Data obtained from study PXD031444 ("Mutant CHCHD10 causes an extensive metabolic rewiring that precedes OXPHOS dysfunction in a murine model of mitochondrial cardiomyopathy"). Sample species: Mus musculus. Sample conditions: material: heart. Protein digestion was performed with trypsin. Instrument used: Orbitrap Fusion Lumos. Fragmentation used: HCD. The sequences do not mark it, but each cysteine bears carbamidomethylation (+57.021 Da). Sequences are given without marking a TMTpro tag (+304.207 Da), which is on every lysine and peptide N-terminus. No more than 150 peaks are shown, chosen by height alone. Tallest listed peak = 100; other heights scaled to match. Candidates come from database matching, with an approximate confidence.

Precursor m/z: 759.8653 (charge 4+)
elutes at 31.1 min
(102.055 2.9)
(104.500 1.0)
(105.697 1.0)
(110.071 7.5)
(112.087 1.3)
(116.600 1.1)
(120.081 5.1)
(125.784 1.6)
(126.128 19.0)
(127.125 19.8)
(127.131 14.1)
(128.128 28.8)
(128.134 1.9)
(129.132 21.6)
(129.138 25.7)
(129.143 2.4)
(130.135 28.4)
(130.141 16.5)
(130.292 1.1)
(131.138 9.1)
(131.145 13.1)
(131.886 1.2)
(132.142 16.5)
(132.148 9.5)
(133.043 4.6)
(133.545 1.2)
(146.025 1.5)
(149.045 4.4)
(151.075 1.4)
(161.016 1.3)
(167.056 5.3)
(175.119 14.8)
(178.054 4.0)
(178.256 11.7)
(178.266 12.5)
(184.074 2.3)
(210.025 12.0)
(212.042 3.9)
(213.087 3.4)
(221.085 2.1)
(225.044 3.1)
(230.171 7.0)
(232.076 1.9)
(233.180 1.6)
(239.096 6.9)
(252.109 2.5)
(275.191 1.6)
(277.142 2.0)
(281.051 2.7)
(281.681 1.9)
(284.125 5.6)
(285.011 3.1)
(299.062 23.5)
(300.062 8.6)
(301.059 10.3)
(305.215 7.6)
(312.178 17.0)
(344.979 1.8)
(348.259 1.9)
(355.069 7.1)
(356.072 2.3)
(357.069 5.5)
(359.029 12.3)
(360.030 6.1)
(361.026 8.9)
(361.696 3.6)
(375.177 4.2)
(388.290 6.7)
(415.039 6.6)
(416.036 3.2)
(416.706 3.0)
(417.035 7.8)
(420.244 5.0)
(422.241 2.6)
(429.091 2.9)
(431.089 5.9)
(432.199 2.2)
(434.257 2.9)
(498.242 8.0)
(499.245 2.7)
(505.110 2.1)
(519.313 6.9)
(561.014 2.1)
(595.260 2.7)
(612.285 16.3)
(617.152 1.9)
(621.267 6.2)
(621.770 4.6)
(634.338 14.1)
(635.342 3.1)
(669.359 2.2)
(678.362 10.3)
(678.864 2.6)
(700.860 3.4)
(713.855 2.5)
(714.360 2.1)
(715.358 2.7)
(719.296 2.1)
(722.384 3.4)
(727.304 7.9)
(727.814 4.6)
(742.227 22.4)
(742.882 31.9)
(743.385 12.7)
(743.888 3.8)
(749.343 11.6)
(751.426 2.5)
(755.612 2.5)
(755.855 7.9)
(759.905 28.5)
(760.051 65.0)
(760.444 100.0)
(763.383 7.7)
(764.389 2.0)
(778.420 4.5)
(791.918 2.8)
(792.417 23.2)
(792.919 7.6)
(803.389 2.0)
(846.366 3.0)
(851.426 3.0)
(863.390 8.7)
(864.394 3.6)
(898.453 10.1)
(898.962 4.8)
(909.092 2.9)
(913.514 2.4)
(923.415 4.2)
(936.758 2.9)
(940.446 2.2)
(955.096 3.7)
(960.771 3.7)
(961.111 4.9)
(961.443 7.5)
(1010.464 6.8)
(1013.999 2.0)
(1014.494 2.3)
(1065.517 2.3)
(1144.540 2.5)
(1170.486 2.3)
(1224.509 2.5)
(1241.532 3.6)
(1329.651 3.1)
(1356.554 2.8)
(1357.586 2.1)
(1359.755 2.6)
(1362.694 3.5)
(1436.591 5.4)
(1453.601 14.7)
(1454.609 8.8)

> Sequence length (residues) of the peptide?
It has 20 residues.

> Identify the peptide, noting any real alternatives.
DVDECKEVPDACFNHNGEHR
P(correct): 99%

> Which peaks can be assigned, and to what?
742.882 = b7^2 | 128.128 = reporter ion | 130.135 = reporter ion | 129.138 = reporter ion | 792.417 = b8^2 | 129.132 = reporter ion | 127.125 = reporter ion | 126.128 = reporter ion | 312.178 = y2 | 130.141 = reporter ion | 132.142 = reporter ion | 612.285 = y5 | 175.119 = y1 | 1453.601 = y12 | 634.338 = b3 | 127.131 = reporter ion | 131.145 = reporter ion | 743.385 = b7^2 isotope | 749.343 = y6 | 678.362 = b6^2 | 898.453 = b10^2 | 132.148 = reporter ion | 131.138 = reporter ion | 1454.609 = y12 isotope | 863.390 = y7 | 498.242 = y4 | 727.304 = y12^2 | 763.383 = b4 | 792.919 = b8^2 isotope | 305.215 = whole tag | 110.071 = immonium H | 519.313 = b2 | 1010.464 = y8 | 621.267 = y10^2 | 284.125 = PDA internal | 1436.591 = y12-17 | 120.081 = immonium F | 420.244 = b1 | 898.962 = b10^2 isotope | 133.043 = immonium C(cam) | 621.770 = y10^2 isotope | 375.177 = y6^2 | 923.415 = b5 | 743.888 = b7^2 2nd isotope | 864.394 = y7 isotope | 1241.532 = y10 | 722.384 = ECK internal | 213.087 = PD internal | 635.342 = b3 isotope | 851.426 = ECKE internal | 846.366 = y7-17 | 102.055 = immonium E | 909.092 = b18^3 | 1356.554 = y11 | 499.245 = y4 isotope | 595.260 = y5-17 | 678.864 = b6^2 isotope | 252.109 = NH internal | 755.612 = prec-17^4 | 1144.540 = b14^2 | 1224.509 = y10-17 | 129.143 = reporter ion | 1170.486 = y9 | 1014.494 = b12^2 isotope | 669.359 = b6-18^2 | 432.199 = y7^2 | 764.389 = b4 isotope | 1013.999 = b12^2 | 128.134 = reporter ion | 232.076 = AC internal | 112.087 = immonium R-17

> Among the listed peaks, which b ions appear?
b1, b2, b3, b4, b5, b6, b7, b8, b10, b12, b14 and b18.